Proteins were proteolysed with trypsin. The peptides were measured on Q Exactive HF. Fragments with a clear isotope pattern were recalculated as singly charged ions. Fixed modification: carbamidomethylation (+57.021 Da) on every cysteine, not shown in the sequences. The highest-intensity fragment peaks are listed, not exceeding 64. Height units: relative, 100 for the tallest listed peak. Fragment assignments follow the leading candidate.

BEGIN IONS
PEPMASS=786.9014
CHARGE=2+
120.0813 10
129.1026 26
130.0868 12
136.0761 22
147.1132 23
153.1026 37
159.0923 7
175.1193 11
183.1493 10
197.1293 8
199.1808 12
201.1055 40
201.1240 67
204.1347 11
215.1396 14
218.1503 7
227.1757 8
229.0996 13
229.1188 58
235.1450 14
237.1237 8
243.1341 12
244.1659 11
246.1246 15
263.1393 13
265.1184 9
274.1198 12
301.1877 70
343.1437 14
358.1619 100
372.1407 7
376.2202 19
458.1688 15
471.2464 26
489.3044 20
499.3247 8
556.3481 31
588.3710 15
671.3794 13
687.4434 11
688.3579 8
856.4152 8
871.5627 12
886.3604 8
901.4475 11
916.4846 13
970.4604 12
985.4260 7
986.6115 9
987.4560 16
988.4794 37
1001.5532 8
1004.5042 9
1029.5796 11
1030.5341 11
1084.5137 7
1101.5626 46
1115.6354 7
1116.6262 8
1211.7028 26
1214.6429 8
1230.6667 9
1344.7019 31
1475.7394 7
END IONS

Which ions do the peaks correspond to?
147.11: y1 +K, 218.15: y2 +A, 376.22: y4 +AS, 489.30: y5 +I, 588.37: y6 +V, 687.44: y7 +V, 871.56: y9 +AL, 1115.64: y11 +ED, 1230.67: y12 +D, 1344.70: y13 +N, 1475.74: y14 +M, 229.10: b2 +PM, 343.14: b3 +N, 458.17: b4 +D, 886.36: b8, 985.43: b9 +V, 1084.51: b10 +V, 129.10: y1-H2O, 130.09: y1-NH3, 201.12: y2-NH3, 201.11: a2

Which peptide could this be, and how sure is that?
PMNDEDALVVIASAK (near certain)

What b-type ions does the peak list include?
b2, b3, b4, b8, b9 and b10.

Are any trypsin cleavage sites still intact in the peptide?
There are none.

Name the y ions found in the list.
y1, y2, y4, y5, y6, y7, y9, y11, y12, y13 and y14.

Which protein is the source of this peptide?
Ubiquitin-activating enzyme E1 1 (SMACR_01774, A0A8S9A3E3), residues 328 to 342.